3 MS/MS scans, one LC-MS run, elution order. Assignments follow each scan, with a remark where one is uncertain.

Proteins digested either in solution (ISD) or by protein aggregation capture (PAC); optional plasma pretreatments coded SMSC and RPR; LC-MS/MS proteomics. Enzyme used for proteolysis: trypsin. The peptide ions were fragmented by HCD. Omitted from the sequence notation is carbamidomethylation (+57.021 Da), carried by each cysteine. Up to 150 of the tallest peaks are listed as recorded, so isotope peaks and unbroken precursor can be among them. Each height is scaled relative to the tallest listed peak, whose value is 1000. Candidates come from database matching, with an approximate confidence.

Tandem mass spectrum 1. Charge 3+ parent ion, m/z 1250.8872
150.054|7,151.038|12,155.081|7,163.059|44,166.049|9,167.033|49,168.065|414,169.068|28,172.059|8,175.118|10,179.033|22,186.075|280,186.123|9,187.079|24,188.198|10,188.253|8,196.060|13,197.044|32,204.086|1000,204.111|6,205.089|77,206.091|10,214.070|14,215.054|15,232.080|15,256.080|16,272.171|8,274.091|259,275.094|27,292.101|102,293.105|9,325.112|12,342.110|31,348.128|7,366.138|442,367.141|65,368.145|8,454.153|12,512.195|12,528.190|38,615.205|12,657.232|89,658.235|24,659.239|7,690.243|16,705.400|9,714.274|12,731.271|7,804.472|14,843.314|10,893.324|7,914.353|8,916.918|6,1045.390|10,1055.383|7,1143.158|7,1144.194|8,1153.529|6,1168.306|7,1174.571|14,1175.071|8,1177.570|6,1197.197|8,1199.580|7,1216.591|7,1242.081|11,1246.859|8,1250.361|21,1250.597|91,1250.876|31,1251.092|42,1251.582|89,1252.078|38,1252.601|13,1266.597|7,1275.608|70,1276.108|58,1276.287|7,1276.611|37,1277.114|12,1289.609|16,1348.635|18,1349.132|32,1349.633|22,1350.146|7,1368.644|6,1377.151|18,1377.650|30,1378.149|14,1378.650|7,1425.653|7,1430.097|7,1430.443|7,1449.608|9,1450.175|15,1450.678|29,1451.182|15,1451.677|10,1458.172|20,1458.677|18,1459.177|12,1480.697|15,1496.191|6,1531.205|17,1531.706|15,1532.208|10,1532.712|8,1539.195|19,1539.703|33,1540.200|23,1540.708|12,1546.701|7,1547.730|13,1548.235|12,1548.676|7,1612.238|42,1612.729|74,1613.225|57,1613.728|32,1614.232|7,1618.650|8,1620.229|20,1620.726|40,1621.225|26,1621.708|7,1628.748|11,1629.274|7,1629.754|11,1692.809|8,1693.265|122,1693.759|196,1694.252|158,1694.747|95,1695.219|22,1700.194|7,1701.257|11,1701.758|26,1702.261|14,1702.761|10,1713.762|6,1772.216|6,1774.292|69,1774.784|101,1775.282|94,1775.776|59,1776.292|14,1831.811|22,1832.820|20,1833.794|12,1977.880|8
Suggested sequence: LAGKPTHVNVSVVMAEVDGTCY plus an N-glycan near 1404 Da; its composition is open
Reliability: 90%
Precursor neutral mass: 3749.640 Da
Peaks accounted for: HexNAc oxonium (204.086); HexHexNAc oxonium (366.138); HexNAc-2H2O oxonium (168.065); HexNAc-H2O oxonium (186.075); HexNAc oxonium M+1 (205.089); Y1^2 (1275.608); HexHexNAc oxonium M+1 (367.141); Y1^2 M+1 (1276.108); Y5^2 M+1 (1620.726); Hex2HexNAc oxonium (528.190); Y1^2 M+2 (1276.611); Y4^2 M+1 (1539.703); Y1+Fuc^2 M+1 (1349.132); y2 (342.110); parent^3 (1250.876); Y2^2 M+1 (1377.650); Y2+Fuc^2 M+1 (1450.678); HexNAc-2H2O oxonium M+1 (169.068); Y5^2 M+2 (1621.225); HexNAc-H2O oxonium M+1 (187.079); Y4^2 M+2 (1540.200); Y1+Fuc^2 M+2 (1349.633); Y3^2 (1458.172); Y5^2 (1620.229); Y4^2 (1539.195); Y1+Fuc^2 (1348.635); Y2^2 (1377.151); Y3^2 M+1 (1458.677); Y2+Fuc^2 (1450.175); Y2+Fuc^2 M+2 (1451.182); b8 (804.472); Y2^2 M+2 (1378.149); y5 (615.205); HexHexNAcFuc oxonium (512.195); y6 (714.274); Y1^2 M+3 (1277.114); Y4^2 M+3 (1540.708); Y3^2 M+2 (1459.177); Y2+Fuc^2 M+3 (1451.677); y7 (843.314); HexNAc oxonium M+2 (206.091); int. GK (186.123); HexHexNAc oxonium M+2 (368.145); Y2^2 M+3 (1378.650); Y1+Fuc^2 M+3 (1350.146)

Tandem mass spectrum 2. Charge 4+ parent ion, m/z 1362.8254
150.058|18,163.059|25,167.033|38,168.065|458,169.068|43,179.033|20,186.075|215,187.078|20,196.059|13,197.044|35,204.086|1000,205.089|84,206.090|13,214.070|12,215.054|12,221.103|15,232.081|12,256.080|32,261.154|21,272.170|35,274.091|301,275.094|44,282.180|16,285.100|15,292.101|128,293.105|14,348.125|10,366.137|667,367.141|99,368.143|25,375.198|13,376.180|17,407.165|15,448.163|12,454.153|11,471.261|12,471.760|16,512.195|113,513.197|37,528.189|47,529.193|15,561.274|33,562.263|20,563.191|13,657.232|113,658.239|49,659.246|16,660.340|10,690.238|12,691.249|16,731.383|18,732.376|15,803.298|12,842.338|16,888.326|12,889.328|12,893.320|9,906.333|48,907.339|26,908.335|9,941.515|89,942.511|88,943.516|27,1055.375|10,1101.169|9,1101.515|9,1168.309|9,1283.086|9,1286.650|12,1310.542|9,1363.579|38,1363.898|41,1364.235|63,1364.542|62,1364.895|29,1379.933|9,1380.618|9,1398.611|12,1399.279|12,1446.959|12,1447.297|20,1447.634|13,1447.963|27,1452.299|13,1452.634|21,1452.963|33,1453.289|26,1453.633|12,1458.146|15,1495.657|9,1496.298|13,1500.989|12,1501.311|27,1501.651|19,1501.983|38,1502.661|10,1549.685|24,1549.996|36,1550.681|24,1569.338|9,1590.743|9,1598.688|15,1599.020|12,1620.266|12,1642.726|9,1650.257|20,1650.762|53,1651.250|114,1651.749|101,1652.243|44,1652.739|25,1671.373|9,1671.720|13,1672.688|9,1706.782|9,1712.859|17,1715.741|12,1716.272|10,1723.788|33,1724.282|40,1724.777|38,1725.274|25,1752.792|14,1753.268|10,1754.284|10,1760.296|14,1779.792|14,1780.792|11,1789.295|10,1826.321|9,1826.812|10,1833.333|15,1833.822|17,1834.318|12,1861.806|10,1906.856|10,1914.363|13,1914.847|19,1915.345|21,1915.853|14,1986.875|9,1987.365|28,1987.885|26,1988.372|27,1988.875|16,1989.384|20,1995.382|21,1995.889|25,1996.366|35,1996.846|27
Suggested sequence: unknown
Precursor neutral mass: 5447.272 Da

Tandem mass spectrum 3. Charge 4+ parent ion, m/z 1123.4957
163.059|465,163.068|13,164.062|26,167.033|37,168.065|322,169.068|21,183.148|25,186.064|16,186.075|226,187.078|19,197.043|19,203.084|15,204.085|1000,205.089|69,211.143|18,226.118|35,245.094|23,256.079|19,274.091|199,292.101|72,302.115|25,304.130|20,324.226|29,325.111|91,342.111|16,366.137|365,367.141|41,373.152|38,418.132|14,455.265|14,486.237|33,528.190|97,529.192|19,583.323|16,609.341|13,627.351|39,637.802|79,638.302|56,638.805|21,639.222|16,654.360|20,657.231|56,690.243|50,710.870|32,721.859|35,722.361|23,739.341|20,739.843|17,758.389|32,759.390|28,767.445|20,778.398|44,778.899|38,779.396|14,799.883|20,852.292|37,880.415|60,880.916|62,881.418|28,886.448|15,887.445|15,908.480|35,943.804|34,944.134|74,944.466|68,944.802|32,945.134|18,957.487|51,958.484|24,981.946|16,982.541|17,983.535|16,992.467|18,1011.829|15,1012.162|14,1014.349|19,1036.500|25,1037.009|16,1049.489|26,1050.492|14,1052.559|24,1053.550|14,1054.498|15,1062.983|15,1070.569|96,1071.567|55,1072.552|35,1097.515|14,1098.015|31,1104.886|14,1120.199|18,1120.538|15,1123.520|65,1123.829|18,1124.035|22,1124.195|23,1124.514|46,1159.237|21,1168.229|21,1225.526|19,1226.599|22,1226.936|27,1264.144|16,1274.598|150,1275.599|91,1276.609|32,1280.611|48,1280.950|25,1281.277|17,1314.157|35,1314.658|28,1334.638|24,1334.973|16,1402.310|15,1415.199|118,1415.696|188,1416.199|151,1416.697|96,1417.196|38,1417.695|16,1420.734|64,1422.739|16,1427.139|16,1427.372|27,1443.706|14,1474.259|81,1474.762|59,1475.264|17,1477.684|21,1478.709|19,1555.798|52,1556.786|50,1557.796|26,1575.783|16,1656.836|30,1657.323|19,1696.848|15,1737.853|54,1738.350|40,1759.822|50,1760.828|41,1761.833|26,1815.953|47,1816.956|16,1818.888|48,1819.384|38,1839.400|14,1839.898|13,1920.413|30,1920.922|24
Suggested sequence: MATPLLMQALPM(ox)GALPQGPMQNATK with an N-glycan of about 1865 Da, composition not settled
Reliability: 90%
Precursor neutral mass: 4489.954 Da
Peaks accounted for: HexNAc oxonium (204.085); HexHexNAc oxonium (366.137); HexNAc-2H2O oxonium (168.065); HexNAc-H2O oxonium (186.075); Y1^2 M+1 (1415.696); Y1^2 M+2 (1416.199); Y1^2 (1415.199); Hex2HexNAc oxonium (528.190); b10 (1070.569); Y1^2 M+3 (1416.697); Y1^3 M+1 (944.134); HexNAc oxonium M+1 (205.089); Y1^3 M+2 (944.466); Y5^4 (880.415); b10 M+1 (1071.567); b15 (1555.798); b9 (957.487); Y5^2 (1759.822); HexHexNAc oxonium M+1 (367.141); b6 (627.351); int. PM(ox)GA (373.152); int. PQ (226.118); Y1^3 (943.804); int. PM(ox)GAL (486.237); Y1^3 M+3 (944.802); b7 (758.389); int. PLL (324.226); b7 M+1 (759.390); int. PM(ox)G (302.115); int. PL-28 (183.148); b10-18 (1052.559); b9 M+1 (958.484); int. PM(ox) (245.094); HexNAc-2H2O oxonium M+1 (169.068); int. PLLMQA (654.360); b3 (304.130); HexNAc-H2O oxonium M+1 (187.078); Hex2HexNAc oxonium M+1 (529.192); int. PL (211.143); int. PLLMQ (583.323); b8 (886.448); y10-17 (1054.498); b8 M+1 (887.445); b2 (203.084); int. PLLM (455.265); b6-18 (609.341)